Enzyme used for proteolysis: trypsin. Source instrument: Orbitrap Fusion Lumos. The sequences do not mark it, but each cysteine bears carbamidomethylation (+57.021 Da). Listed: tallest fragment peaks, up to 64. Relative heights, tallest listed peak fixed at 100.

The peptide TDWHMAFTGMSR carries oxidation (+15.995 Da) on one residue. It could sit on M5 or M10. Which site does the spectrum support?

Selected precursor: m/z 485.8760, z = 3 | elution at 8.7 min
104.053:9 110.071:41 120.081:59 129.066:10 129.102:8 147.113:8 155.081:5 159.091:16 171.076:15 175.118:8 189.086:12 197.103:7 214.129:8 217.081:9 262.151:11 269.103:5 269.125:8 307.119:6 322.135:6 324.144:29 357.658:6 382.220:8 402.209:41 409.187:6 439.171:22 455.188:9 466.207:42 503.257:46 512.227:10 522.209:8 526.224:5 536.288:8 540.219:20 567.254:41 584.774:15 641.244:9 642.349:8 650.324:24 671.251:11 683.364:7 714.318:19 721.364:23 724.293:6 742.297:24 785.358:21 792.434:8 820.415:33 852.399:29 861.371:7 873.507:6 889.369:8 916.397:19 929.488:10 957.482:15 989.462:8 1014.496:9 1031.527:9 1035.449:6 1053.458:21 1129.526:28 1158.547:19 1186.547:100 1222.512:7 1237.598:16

The site turns out to be M10: TDWHMAFTGM[+15.9949]SR. The modification must be on M10, not on M5, to fit y4 at 466.207, y5 at 567.254 and b6 at 742.297.

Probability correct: 99%
Explained peaks: immonium M 104.05; immonium H 110.07; immonium F 120.08; immonium W 159.09; y1 175.12; a2 189.09; b2 217.08; y2 262.15; int(WH) 324.14; y4-CH4SO 402.21; y3 409.19; int(DWH) 439.17; int(WHM) 455.19; y4 466.21; y5-CH4SO 503.26; a4 512.23; b4-H2O 522.21; int(WHMA) 526.22; b4 540.22; y5 567.25; y6-CH4SO 650.32; y6 714.32; y7-CH4SO 721.36; b6 742.30; y7 785.36; y8-CH4SO 852.40; a7 861.37; b7 889.37; y8 916.40; y9-CH4SO 989.46; y9-H2O 1035.45; y9 1053.46; y10-NH3 1222.51